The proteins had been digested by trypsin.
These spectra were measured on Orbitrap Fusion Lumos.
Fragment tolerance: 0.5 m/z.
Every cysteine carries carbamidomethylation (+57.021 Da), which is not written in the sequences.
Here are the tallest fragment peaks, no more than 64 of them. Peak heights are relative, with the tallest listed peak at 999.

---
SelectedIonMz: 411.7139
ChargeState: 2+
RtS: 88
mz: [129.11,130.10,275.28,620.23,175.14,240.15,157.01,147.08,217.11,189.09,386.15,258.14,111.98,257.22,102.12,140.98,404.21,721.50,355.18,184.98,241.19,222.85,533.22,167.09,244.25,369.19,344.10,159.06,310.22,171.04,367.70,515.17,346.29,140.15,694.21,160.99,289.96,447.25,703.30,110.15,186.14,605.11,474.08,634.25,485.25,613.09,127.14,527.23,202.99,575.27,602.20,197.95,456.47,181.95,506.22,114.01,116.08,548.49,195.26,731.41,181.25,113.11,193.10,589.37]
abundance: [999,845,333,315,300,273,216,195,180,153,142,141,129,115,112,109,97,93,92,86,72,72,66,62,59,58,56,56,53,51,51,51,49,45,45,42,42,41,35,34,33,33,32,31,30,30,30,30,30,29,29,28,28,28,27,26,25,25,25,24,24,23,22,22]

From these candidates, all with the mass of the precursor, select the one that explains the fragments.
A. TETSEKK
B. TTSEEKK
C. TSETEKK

TTSEEKK, option B.

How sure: confident
Assignments: 129.11 (y1-H2O); 147.08 (y1); 175.14 (a2); 184.98 (b2-H2O); 202.99 (b2); 257.22 (y2-H2O); 258.14 (y2-NH3 or y4-H2O++); 275.28 (y2); 289.96 (b3); 386.15 (y3-H2O); 404.21 (y3); 515.17 (y4-H2O); 533.22 (y4); 602.20 (y5-H2O); 620.23 (y5); 703.30 (y6-H2O); 721.50 (y6)